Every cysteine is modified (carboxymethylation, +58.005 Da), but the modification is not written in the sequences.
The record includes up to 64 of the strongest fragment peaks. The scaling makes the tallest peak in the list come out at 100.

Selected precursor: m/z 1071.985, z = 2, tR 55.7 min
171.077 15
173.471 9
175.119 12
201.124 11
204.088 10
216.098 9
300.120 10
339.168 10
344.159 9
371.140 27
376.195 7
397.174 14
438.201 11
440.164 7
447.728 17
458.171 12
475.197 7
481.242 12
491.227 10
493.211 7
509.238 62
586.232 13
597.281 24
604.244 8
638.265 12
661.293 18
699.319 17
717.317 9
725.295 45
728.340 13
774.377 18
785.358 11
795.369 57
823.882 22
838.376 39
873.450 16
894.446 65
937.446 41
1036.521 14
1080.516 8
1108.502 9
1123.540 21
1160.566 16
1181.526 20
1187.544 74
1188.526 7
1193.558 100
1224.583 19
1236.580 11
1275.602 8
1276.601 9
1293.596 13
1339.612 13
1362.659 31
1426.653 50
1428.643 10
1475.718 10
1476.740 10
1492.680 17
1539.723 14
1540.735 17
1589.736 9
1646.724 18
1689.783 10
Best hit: EMQSQISDTSVVLSM[+15.9949]DNSR
Posterior probability: 99%
Monoisotopic mass: 2141.9569 Da
Measured neutral mass: 2141.955 Da
Fragment ions:
  175.12 y1
  376.20 y3
  491.23 y4
  638.27 y5
  725.30 y6
  838.38 y7
  937.45 y8
  1036.52 y9
  1123.54 y10
  1224.58 y11
  1339.61 y12
  1426.65 y13
  1539.72 y14
  604.24 b5
  717.32 b6
  774.38 y7-CH4SO
  873.45 y8-CH4SO
  661.29 y12-H2O^2+
  1362.66 y13-CH4SO
  371.14 b3-H2O
  458.17 b4-H2O
  586.23 b5-H2O
  699.32 b6-H2O
  1188.53 b11-H2O
  344.16 QSQ internal
  475.20 MQSQ internal
  1540.74 y14 13C

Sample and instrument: The sample material stems from Sus scrofa. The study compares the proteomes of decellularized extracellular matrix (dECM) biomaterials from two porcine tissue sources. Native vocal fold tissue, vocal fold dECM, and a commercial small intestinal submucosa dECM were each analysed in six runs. Sample details: material: vocal fold; treatment: decellularized. Protein cleavage by trypsin. MS used: Orbitrap Fusion.